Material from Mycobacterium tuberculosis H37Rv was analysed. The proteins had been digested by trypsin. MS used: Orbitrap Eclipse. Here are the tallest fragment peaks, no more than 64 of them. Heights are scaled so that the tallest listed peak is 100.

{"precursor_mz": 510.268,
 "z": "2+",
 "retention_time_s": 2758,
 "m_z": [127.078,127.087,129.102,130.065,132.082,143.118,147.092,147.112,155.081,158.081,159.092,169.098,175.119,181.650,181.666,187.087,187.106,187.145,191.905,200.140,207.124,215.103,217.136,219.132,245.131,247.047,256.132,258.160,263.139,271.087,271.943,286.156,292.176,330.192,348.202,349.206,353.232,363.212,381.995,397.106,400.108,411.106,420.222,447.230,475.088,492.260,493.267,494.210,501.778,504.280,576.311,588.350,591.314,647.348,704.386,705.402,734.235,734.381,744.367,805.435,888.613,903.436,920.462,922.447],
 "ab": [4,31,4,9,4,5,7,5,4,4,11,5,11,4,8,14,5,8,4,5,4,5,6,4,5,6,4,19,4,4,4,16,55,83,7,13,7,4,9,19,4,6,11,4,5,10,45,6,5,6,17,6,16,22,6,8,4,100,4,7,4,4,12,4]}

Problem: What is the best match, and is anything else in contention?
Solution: VWSAGVSASR
How sure: 99%

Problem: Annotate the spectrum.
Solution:
159.092: immonium W
175.119: y(1)+
258.160: a(2)+
286.156: b(2)+
420.222: y(4)+
576.311: y(6)+
647.348: y(7)+
734.381: y(8)+
903.436: y(9)-NH3+
920.462: y(9)+

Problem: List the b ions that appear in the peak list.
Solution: b2.